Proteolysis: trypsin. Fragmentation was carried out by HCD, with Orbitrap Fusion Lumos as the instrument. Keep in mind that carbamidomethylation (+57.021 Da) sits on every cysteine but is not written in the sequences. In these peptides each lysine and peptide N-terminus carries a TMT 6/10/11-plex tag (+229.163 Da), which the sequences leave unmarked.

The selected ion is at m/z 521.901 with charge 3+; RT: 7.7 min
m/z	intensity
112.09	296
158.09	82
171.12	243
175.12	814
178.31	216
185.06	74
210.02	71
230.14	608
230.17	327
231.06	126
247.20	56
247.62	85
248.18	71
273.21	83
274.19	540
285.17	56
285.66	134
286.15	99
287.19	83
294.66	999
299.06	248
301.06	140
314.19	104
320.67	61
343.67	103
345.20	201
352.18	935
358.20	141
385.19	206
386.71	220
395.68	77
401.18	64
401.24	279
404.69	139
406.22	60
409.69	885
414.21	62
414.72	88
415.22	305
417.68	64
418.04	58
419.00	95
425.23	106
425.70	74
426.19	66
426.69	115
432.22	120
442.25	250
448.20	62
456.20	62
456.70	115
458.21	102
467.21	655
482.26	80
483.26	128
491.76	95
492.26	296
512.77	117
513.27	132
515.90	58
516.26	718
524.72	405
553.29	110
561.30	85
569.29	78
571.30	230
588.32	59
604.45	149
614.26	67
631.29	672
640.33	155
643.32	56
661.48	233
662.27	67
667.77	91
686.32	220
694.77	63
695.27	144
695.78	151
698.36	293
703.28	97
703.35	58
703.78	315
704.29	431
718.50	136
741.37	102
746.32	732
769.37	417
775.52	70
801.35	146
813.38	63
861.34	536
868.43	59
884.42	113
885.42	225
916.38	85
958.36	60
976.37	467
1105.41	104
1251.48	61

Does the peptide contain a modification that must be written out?
No, none.

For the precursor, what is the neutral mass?
1562.681 Da, the result of (m/z minus 1.00728) times 3.

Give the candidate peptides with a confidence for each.
GNDDDDDEQRR - near certain, 99%

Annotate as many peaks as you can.
y4++: 294.66
y5++: 352.18
y6++: 409.69
y1: 175.12
b5: 746.32
b3: 516.26
b4: 631.29
y7++: 467.21
y3++: 230.14
b6: 861.34
b7: 976.37
y8++: 524.72
intact tag: 230.17
imm(R-NH3): 112.09
b2: 401.24
y3-NH3: 442.25
y4-NH3: 571.30
y5-NH3: 686.32
y6-NH3: 801.35
y4-H2O++: 285.66
int. DD: 231.06
y2-NH3: 314.19
b8: 1105.41
y5-NH3++: 343.67
y4-NH3++: 286.15
y7-NH3: 916.38
b1: 287.19
y1-NH3: 158.09
b4-NH3: 614.26
y6-NH3++: 401.18
int. EQR: 414.21
b7-H2O: 958.36
y4: 588.32
y5: 703.35
precursor-H2O+++: 515.90
int. QR: 285.17
Likely also present: DHSAEVR (2+, m/z 521.78): y2 274.19, b2 482.26, y5 561.30, b3 569.29, b4 640.33, y6 698.36, b5 769.37